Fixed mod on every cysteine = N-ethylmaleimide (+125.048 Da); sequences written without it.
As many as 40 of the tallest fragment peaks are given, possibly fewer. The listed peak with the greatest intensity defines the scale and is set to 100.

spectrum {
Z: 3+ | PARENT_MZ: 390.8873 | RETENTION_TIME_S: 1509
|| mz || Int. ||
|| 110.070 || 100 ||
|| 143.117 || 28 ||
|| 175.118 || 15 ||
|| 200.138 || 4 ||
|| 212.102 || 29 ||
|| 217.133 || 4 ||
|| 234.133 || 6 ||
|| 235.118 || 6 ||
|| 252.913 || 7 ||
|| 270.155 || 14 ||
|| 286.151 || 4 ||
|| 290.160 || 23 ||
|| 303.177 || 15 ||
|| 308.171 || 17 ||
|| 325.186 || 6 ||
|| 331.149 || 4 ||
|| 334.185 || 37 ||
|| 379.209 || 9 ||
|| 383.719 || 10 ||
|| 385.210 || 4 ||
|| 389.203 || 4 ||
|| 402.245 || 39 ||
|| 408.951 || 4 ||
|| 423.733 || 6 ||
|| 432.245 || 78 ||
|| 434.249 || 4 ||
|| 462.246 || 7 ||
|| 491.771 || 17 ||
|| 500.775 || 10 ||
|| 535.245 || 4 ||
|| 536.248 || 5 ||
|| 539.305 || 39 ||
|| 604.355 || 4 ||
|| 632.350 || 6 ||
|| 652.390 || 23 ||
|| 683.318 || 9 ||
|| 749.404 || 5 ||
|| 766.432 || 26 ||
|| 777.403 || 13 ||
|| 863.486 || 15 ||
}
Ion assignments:
- imm(H), 110.070
- a2, 143.117
- y1, 175.118
- int PN, 212.102
- int HP, 235.118
- y4++, 270.155
- y2-NH3, 286.151
- b3-H2O, 290.160
- y2, 303.177
- b3, 308.171
- int PNI, 325.186
- y8+++, 334.185
- y6++, 383.719
- b7++, 385.210
- y3, 402.245
- y7-NH3++, 423.733
- y7++, 432.245
- int LHPN, 462.246
- y8++, 500.775
- y4, 539.305
- a6, 604.355
- b6, 632.350
- y5, 652.390
- y6-NH3, 749.404
- y6, 766.432
- y7, 863.486
Peptide: GLHPNIHVQR
How sure: very strong, 99%
Lower-ranked matches: n/a
Mass error: -1.5 ppm; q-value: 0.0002; Order not shown by the fragments: G1-L2

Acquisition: Species in the dataset: Yarrowia lipolytica and Rhodotorula toruloides. Conditions of this sample: strain: IFO0880; material: cells; method: label-free data-dependent acquisition, Orbitrap Fusion Lumos. Protease used: trypsin. Fragmentation: HCD.